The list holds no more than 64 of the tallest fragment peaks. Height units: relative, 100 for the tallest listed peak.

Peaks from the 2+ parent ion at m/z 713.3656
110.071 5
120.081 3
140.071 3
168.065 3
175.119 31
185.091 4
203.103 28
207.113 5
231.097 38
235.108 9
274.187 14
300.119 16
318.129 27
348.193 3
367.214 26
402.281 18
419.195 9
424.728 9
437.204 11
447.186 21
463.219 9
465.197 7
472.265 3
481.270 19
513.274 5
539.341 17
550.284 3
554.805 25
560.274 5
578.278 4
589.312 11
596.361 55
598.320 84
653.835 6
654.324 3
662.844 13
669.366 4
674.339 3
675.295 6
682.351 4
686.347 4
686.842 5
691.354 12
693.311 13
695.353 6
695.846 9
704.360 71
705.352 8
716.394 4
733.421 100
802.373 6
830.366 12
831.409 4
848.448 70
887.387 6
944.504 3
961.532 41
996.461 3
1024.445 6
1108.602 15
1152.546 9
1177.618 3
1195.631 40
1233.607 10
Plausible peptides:
1. TESFLDHGHKVR: near certain
Mods: none; Elemental formula: C62H96N20O19; Calculated monoisotopic mass: 1424.7161 Da; Precursor mass error: +0.4 ppm; Bond coverage: 11 of 11; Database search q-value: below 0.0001; Source protein: Translation initiation factor IF-3 (infC, B2UMJ5); Residues: 120-131; Organism: Akkermansia muciniphila; Residues the ladder does not order: none
Assignments:
110.071 5 immonium H
120.081 3 immonium F
140.071 3 unknown
168.065 3 unknown
175.119 31 y1+
185.091 4 unknown
203.103 28 a2+
207.113 5 int(SF-CO)
231.097 38 b2+
235.108 9 int(SF)
274.187 14 y2+
300.119 16 b3-H2O+
318.129 27 b3+
348.193 3 int(SFL)
367.214 26 y6++
402.281 18 y3+
419.195 9 unknown
424.728 9 y7++
437.204 11 a4+
447.186 21 b4-H2O+
463.219 9 int(SFLD)
465.197 7 b4+
472.265 3 y8-H2O++
481.270 19 y8++
513.274 5 unknown
539.341 17 y4+
550.284 3 a5+
554.805 25 y9++
560.274 5 b5-H2O+
578.278 4 b5+
589.312 11 y10-H2O++
596.361 55 y5+
598.320 84 y10++
653.835 6 y11-H2O++
654.324 3 y11-NH3++
662.844 13 y11++
669.366 4 unknown
674.339 3 unknown
675.295 6 b6-H2O+
682.351 4 unknown
686.347 4 unknown
686.842 5 unknown
691.354 12 unknown
693.311 13 b6+
695.353 6 unknown
695.846 9 unknown
704.360 71 parent-H2O++
705.352 8 unknown
716.394 4 y6-NH3+
733.421 100 y6+
802.373 6 a7+
830.366 12 b7+
831.409 4 unknown
848.448 70 y7+
887.387 6 b8+
944.504 3 y8-NH3+
961.532 41 y8+
996.461 3 unknown
1024.445 6 b9+
1108.602 15 y9+
1152.546 9 b10+
1177.618 3 y10-H2O+
1195.631 40 y10+
1233.607 10 b11-H2O+

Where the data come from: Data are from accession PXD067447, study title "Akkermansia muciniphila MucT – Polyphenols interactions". Species of origin: Akkermansia muciniphila ATCC BAA-835. Experimental condition: strain: MucT (ATCC BAA-835); material: cells; medium: basal medium; treatment: vehicle control; time: 21 h. Proteolysis: trypsin. Mass spectrometer: Orbitrap Exploris 480. Fragmentation method: HCD.